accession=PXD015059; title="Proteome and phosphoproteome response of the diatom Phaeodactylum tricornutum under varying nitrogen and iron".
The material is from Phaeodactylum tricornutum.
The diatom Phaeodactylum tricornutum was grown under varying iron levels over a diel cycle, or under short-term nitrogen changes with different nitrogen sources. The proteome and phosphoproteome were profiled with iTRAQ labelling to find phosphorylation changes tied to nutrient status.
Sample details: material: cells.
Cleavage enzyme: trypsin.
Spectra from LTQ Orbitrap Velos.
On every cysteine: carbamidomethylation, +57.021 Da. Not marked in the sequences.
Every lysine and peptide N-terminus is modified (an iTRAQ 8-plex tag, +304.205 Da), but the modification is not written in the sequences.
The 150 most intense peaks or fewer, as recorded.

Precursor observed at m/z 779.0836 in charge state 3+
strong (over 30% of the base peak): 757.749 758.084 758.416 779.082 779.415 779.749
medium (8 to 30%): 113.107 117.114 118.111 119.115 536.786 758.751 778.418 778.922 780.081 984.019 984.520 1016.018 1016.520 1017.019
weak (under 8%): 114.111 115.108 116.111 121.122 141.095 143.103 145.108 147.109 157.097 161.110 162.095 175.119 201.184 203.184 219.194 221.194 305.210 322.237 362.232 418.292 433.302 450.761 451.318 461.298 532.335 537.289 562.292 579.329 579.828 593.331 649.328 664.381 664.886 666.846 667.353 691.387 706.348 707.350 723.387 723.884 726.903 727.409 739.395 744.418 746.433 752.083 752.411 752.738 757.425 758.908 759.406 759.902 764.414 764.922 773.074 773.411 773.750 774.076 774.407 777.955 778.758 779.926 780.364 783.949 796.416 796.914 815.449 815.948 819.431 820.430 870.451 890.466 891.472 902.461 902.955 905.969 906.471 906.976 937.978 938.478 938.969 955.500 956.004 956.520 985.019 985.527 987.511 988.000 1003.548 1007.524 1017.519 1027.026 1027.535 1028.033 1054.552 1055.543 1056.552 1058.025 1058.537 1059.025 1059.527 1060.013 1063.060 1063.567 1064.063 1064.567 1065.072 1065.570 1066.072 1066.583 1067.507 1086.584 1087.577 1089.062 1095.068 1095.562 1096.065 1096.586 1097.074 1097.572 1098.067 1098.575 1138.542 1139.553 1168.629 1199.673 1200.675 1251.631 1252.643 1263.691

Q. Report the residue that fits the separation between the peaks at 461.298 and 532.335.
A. That is a gap of 71.037, so it matches alanine (A) (residue mass 71.037).

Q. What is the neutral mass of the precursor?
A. First m/z − 1.00728, then × 3: 2334.229 Da.

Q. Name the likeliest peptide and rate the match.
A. GVAPDRGDIM(+15.99)IALGSSTAQR [99%]

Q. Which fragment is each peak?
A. tag reporter at 113.107, tag reporter at 114.111, tag reporter at 115.108, tag reporter at 116.111, tag reporter at 117.114, tag reporter at 118.111, tag reporter at 119.115, tag reporter at 121.122, y1 at 175.119, intact tag at 305.210, b1 at 362.232, a2 at 433.302, b6²⁺ at 450.761, b2 at 461.298, b3 at 532.335, b8²⁺ at 536.786, b8²⁺ isotope at 537.289, y5 at 562.292, b9²⁺ at 593.331, y6 at 649.328, b10²⁺ at 666.846, b10²⁺ isotope at 667.353, y7 at 706.348, y7 isotope at 707.350, b11²⁺ at 723.387, b11²⁺ isotope at 723.884, b5 at 744.418, p-CH4SO³⁺ at 757.749, p-CH4SO³⁺ isotope at 758.084, p-CH4SO³⁺ 2nd isotope at 758.416, p-CH4SO³⁺ 3rd isotope at 758.751, b12²⁺ at 758.908, b12²⁺ isotope at 759.406, b12²⁺ 2nd isotope at 759.902, y15-CH4SO²⁺ at 764.414, y15-CH4SO²⁺ isotope at 764.922, p-H2O³⁺ at 773.074, p-H2O³⁺ isotope at 773.411, p-H2O³⁺ 2nd isotope at 773.750, p³⁺ at 779.082, p³⁺ isotope at 779.415, p³⁺ 2nd isotope at 779.749, p³⁺ 3rd isotope at 780.081, y15²⁺ at 796.416, y15²⁺ isotope at 796.914, b13²⁺ at 815.449, b13²⁺ isotope at 815.948, y8 at 819.431, y8 isotope at 820.430, y17-CH4SO²⁺ at 870.451, y9 at 890.466, y9 isotope at 891.472, y17²⁺ at 902.461, y17²⁺ isotope at 902.955, y18-CH4SO²⁺ at 905.969, y18-CH4SO²⁺ isotope at 906.471, y18-CH4SO²⁺ 2nd isotope at 906.976, y18²⁺ at 937.978, y18²⁺ isotope at 938.478, y19-CH4SO²⁺ at 955.500, y19-CH4SO²⁺ isotope at 956.004, y19²⁺ at 987.511, y10 at 1003.548, b8-H2O at 1054.552, b8-NH3 at 1055.543, b8-NH3 isotope at 1056.552, y11-CH4SO at 1086.584, b9-NH3 at 1168.629, y12-CH4SO at 1199.673, y12-CH4SO isotope at 1200.675, y12 at 1263.691